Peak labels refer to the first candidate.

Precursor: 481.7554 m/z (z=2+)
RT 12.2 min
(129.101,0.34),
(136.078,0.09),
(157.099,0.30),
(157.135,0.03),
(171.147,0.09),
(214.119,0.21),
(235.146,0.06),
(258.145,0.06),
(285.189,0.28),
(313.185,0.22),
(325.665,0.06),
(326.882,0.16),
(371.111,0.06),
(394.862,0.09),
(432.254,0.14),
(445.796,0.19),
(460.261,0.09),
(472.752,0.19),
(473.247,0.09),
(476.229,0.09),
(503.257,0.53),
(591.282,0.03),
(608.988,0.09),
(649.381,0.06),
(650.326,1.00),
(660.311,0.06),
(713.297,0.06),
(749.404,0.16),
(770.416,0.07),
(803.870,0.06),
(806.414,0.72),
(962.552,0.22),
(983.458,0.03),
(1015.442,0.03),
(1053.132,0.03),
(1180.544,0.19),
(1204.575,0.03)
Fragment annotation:
129.101  a2
157.099  b2
214.119  b3
313.185  b4
325.665  y6²⁺
460.261  b5
472.752  precursor-H2O²⁺
473.247  precursor-NH3²⁺
503.257  y5
650.326  y6
749.404  y7
806.414  y8
Top candidate: GVGVFGNNAK [0.90]
Theoretical neutral mass: 961.4981 Da
Share of listed intensity explained: 63%
Bond coverage: 4 of 9
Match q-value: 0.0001
Precursor neutral mass: 961.496 Da
Residues the ladder does not order: G1-V2, G6-K10

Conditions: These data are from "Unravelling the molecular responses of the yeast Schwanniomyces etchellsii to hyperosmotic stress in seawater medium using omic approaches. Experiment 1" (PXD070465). Sample conditions: organism: Schwanniomyces etchellsii; strain: CECT 11406; material: yeast cells. Digested with trypsin. Analysis was carried out on TripleTOF 6600+.